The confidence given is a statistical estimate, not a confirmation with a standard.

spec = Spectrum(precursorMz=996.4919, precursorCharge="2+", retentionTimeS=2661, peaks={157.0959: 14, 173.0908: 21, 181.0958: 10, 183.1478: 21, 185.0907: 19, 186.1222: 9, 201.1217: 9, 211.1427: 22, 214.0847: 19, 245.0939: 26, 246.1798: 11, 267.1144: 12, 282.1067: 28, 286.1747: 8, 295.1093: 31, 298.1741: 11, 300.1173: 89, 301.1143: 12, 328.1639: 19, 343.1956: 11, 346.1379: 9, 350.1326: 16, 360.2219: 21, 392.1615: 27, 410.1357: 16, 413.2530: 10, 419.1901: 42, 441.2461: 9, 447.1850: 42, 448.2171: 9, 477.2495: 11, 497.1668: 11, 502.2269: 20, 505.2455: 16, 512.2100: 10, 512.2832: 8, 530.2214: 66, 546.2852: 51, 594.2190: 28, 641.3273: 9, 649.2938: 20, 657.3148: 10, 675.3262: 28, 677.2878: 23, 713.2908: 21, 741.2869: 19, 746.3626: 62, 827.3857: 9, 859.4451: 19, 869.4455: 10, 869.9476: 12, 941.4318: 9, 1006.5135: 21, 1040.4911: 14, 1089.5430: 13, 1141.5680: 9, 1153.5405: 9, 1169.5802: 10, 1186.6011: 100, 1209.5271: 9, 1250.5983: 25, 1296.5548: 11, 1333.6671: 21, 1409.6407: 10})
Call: TALSPIISGTM[Oxidation]NWGVWDK (fairly confident)
Precursor error: -6.5 ppm
Bonds covered: 6 of 17
From protein: Aldo/keto reductase (Fjoh_0714, A5FM22)
Protein positions: 4-21
Protein's organism: Flavobacterium johnsoniae
Measured neutral mass: 1990.969 Da
Order not fixed by the main ion series: T1-A2, S4-I6, G9-V15, W16-K18
Fragment annotation: 173.09 = b2; 286.17 = b3; 448.22 = y3; 1209.53 = y10; 1296.55 = y11; 1409.64 = y12

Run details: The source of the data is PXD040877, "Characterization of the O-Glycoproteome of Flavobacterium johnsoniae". Organism of origin: Flavobacterium johnsoniae UW101. Sample details: strain: UW101; material: soluble fraction; extract: SDS-PAGE gel bands, trypsin digest. The enzyme used for digestion was trypsin. The mass spectrometer used for acquisition was Orbitrap Fusion Lumos.